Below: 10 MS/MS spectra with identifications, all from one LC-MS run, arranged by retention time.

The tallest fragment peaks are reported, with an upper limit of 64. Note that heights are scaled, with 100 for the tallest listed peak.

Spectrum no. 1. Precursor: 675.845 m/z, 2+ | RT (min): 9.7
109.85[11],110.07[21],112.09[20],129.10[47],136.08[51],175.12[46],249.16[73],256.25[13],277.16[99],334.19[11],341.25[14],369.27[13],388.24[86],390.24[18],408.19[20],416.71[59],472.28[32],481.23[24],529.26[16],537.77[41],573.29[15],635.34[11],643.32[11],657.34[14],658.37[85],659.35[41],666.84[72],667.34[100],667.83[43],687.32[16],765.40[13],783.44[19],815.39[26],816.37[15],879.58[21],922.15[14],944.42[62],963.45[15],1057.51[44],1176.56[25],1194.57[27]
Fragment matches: 667.34 prec-NH3^2, 277.16 b2, 388.24 y3, 249.16 a2, 666.84 prec-H2O^2, 944.42 y8-NH3, 416.71 y7^2, 136.08 Y immonium, 175.12 y1, 1057.51 y9-NH3, 537.77 y9^2, 815.39 y7-NH3, 1176.56 b10, 481.23 y8^2, 408.19 y7-NH3^2, 112.09 R-NH3 immonium, 390.24 b3, 529.26 y9-NH3^2, 687.32 y6-NH3, 963.45 b8
Hits:
  YLIEQNSDGRR, 99%
Modifications: none; Bonds covered: 5 of 10; Residues the ladder does not order: Y1-L2, Q5-D8, G9-R10

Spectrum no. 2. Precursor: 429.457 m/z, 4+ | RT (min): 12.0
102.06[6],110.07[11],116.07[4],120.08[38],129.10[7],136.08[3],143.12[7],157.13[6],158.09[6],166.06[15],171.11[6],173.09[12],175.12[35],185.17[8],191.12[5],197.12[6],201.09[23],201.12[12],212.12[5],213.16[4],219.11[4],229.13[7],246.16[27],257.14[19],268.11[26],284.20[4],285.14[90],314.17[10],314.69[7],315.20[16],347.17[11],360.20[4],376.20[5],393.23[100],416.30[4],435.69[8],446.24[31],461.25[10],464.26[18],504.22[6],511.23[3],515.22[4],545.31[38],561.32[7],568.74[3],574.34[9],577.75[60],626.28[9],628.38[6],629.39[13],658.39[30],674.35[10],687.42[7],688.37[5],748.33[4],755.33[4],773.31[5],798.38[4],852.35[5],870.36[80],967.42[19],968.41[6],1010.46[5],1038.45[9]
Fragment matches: 393.23 y3, 285.14 b2, 577.75 b9^2, 120.08 F immonium, 175.12 y1, 246.16 y2, 257.14 a2, 464.26 y4, 110.07 H immonium, 626.28 b10^2, 229.13 y2-NH3, 561.32 y5, 102.06 E immonium, 158.09 y1-NH3, 197.12 y3^2, 191.12 internal AF-CO, 376.20 y3-NH3, 515.22 internal ERND, 219.11 internal AF, 755.33 internal PEEERN, 568.74 b9-H2O^2, 511.23 b4
Hits:
  FHPEEERNDPAFAR, 99%
Modifications: none; Bonds covered: 7 of 13; Residues the ladder does not order: F1-H2, P3-E4, E5-D9

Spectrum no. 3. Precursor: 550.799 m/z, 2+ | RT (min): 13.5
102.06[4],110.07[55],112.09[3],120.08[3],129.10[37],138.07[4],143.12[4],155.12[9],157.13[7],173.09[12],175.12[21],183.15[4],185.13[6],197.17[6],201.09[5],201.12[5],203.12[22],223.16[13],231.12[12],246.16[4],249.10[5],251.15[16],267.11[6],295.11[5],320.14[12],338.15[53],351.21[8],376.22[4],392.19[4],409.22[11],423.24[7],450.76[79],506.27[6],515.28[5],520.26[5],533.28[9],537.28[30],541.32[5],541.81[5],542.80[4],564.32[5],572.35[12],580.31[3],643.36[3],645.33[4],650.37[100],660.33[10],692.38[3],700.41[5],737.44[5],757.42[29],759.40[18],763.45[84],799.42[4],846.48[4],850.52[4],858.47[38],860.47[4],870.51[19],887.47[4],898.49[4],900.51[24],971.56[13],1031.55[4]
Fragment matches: 650.37 y5, 763.45 y6, 450.76 y7^2, 110.07 H immonium, 338.15 b3, 537.28 y4, 900.51 y7, 175.12 y1, 251.15 internal HL, 223.16 internal HL-CO, 320.14 b3-H2O, 173.09 a2, 409.22 y3, 267.11 internal EH, 506.27 y8-H2O^2, 564.32 b5, 515.28 y8^2, 249.10 internal EH-H2O, 201.09 b2, 392.19 y3-NH3, 102.06 E immonium, 246.16 y2, 112.09 R-NH3 immonium, 692.38 b6
Hits:
  AEHLLQYAR, 99%
Modifications: none; Bonds covered: 8 of 8; Residues the ladder does not order: none
Further peaks fit a co-eluting peptide: KIVVEENIR [z=2] - 660.33 y5, 759.40 y6, 858.47 y7, 971.56 y8

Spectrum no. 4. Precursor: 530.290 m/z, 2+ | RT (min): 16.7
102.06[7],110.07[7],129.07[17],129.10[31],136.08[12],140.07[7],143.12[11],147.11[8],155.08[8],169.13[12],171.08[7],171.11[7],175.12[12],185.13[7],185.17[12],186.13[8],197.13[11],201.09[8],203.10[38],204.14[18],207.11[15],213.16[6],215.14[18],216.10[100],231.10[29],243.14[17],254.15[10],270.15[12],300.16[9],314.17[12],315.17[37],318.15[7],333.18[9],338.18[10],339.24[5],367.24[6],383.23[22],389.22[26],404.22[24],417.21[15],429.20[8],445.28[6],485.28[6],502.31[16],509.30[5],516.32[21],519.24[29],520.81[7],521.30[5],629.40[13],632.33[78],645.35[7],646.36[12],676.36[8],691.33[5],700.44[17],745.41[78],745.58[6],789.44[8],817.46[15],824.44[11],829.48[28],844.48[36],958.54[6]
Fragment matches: 216.10 b2, 632.33 y6, 745.41 y7, 315.17 b3, 844.48 y8, 129.10 y1-H2O, 519.24 y5, 404.22 y4, 204.14 y2, 300.16 internal LDA, 333.18 y3, 147.11 y1, 186.13 y2-H2O, 429.20 internal LDAE, 102.06 E immonium, 958.54 y9
Hits:
  TNVILDAEGK, 99%
Modifications: none; Bonds covered: 9 of 9; Residues the ladder does not order: none
Further peaks fit a co-eluting peptide: TEEAIANLAK [z=2] - 231.10 b2, 445.28 y4, 516.32 y5, 629.40 y6, 700.44 y7, 829.48 y8

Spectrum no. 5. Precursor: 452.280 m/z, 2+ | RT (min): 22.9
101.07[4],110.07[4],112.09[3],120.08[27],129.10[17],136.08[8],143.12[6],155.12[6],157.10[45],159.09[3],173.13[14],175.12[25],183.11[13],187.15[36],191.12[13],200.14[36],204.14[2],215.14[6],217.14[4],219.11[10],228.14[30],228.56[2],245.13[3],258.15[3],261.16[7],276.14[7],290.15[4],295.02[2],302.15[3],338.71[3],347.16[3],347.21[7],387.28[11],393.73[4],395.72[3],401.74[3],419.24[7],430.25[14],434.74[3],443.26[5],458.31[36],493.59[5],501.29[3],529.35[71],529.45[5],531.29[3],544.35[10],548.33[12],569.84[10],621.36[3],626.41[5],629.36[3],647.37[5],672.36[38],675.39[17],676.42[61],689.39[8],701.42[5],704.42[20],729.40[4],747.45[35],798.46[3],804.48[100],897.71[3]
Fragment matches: 804.48 y8, 529.35 y5, 676.42 y6, 157.10 b2, 200.14 a3, 458.31 y4, 747.45 y7, 228.14 b3, 120.08 F immonium, 175.12 y1, 129.10 a2, 191.12 internal AF-CO, 387.28 y3, 219.11 internal AF, 276.14 internal GAF, 290.15 internal AFA, 112.09 R-NH3 immonium, 338.71 y6^2
Hits:
  VGAFAAIVR, 90%
Modifications: none; Bonds covered: 7 of 8; Residues the ladder does not order: I7-V8

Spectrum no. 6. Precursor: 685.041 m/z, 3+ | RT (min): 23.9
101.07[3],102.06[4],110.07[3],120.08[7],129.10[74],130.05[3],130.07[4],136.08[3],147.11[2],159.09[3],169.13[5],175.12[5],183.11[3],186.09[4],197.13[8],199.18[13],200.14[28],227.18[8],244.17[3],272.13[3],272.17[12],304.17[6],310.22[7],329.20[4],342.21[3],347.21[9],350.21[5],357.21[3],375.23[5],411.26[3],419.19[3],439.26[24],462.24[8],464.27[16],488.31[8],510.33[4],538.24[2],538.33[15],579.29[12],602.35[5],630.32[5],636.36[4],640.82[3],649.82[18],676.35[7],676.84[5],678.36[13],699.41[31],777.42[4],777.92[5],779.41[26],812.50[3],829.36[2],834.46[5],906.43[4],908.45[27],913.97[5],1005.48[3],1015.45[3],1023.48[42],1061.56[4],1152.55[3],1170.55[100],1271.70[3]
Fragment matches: 129.10 y1-H2O, 699.41 y7, 199.18 a2, 227.18 b2, 350.21 y7^2, 602.35 y6, 913.97 y16^2, 102.06 E immonium, 101.07 Q immonium, 159.09 W immonium, 812.50 y8, 147.11 y1
Hits:
  ILWEKDAQQELPPASVTK, 90%
Modifications: none; Bonds covered: 5 of 17; Residues the ladder does not order: W3-E10, P13-T17
Further peaks fit a co-eluting peptide: AKFDETVDAAFR [z=2] - 175.12 y1, 200.14 b2, 347.21 b3, 462.24 b4, 464.27 y4, 579.29 y5, 678.36 y6, 779.41 y7, 906.43 b8, 908.45 y8, 1023.48 y9, 1170.55 y10

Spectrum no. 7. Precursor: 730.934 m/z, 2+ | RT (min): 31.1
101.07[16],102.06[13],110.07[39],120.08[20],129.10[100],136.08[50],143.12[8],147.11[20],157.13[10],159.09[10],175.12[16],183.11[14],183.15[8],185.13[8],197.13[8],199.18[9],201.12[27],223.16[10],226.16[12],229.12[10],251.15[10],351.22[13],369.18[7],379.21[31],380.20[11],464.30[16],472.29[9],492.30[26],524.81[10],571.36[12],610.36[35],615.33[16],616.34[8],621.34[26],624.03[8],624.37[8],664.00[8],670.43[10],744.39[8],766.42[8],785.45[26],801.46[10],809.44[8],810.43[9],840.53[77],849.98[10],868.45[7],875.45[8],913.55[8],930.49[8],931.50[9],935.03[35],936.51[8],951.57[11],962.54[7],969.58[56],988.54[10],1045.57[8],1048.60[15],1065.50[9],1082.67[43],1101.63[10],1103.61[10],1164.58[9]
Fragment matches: 840.53 y8, 969.58 y9, 1082.67 y10, 110.07 H immonium, 610.36 y11^2, 379.21 b4, 621.34 b6, 492.30 b5, 101.07 a2, 175.12 y1, 464.30 a5, 102.06 E immonium, 351.22 a4, 951.57 y9-H2O
Hits:
  AGIHLEPLGVVLSR, 90%
Modifications: none; Bonds covered: 5 of 13; Residues the ladder does not order: A1-I3, P7-S13

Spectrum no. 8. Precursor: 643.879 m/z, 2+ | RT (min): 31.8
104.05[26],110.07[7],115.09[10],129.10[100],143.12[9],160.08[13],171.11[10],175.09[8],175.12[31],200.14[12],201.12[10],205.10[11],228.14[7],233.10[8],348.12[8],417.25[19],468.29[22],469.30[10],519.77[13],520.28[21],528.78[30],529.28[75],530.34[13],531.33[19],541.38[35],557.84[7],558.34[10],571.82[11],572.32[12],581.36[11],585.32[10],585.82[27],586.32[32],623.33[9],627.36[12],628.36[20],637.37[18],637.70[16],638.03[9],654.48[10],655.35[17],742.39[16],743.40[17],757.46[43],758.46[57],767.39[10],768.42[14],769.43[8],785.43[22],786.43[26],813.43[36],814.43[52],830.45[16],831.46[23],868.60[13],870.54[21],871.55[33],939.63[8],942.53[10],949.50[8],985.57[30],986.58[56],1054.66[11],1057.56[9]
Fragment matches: 129.10 y1-H2O, 541.38 y5, 104.05 M immonium, 868.60 y8, 200.14 y2-H2O, 205.10 a2, 1054.66 y10, 201.12 y2-NH3, 348.12 b3, 233.10 b2, 939.63 y9
Hits:
  MTDATLIPLIAK, 90%
Modifications: none; Bonds covered: 4 of 11; Residues the ladder does not order: M1-T2, T5-I7, P8-K12
Further peaks fit a co-eluting peptide: AAIRNESAKDLLNLLER [z=3] - 175.12 y1, 417.25 y3, 530.34 y4, 742.39 b7, 757.46 y6, 813.43 b8, 870.54 y7, 985.57 y8

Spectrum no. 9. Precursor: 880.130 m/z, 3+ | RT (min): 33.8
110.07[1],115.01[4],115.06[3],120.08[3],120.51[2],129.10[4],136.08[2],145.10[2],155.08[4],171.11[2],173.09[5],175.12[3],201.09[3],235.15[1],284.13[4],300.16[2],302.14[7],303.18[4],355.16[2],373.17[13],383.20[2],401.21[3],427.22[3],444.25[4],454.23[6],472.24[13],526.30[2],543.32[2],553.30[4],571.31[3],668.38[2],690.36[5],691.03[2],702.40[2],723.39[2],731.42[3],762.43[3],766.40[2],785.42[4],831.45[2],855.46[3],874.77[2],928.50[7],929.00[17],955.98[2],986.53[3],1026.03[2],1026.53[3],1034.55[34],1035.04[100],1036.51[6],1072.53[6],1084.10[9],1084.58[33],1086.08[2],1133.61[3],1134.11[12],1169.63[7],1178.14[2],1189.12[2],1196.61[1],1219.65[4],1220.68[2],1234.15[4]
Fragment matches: 1034.55 y17^2, 373.17 b4, 472.24 b5, 928.50 y15^2, 302.14 b3, 454.23 b5-H2O, 173.09 b2, 284.13 b3-H2O, 303.18 y2, 155.08 b2-H2O, 444.25 a5, 553.30 b6-H2O, 1026.53 y17-NH3^2 isotope, 175.12 y1, 401.21 internal TEAV, 571.31 b6, 1133.61 y19^2, 120.08 F immonium, 355.16 b4-H2O, 300.16 internal EAV, 145.10 a2, 1026.03 y17-NH3^2, 543.32 a6
Hits:
  ATEAVVPDFWQSAPLERPVIEQR, 90%
Modifications: none; Bonds covered: 8 of 22; Residues the ladder does not order: A1-T2, P7-D8, F9-E21

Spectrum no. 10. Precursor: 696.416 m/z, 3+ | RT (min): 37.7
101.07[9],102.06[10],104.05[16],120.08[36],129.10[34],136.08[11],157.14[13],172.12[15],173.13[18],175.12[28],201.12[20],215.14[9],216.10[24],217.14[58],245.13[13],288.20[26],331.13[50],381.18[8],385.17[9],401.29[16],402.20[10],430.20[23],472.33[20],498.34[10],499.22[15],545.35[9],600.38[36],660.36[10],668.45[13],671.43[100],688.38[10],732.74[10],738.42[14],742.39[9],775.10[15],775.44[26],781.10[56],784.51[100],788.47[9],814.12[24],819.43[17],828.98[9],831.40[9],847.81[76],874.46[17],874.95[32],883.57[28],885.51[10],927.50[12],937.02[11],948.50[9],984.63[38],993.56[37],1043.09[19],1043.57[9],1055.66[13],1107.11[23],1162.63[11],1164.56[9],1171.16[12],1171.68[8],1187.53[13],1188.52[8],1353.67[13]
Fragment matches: 175.12 y1, 288.20 y2, 401.29 y3, 157.14 a2, 668.45 y6, 498.34 y4, 102.06 E immonium
Hits:
  AIVDHLEEKLGTIGIPILR, 90%
Modifications: none; Bonds covered: 5 of 18; Residues the ladder does not order: A1-I13, G14-I15
Further peaks fit a co-eluting peptide: TNDVAGDGTTTATVLAQAIIR [z=3] - 216.10 b2, 331.13 b3, 430.20 b4, 472.33 y4, 600.38 y5, 671.43 y6, 784.51 y7, 883.57 y8, 984.63 y9, 1055.66 y10

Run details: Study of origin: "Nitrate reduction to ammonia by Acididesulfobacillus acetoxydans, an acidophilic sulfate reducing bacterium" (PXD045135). The sample was sourced from Acididesulfobacillus acetoxydans. The sample: strain: DSM 29876; material: cells; medium: anoxic basal medium with glycerol and yeast extract; time: mid-exponential phase; treatment: nitrate as electron acceptor (20 mM nitrate). The proteins had been digested by trypsin. Mass spectrometer Orbitrap Exploris 480, fragmentation HCD.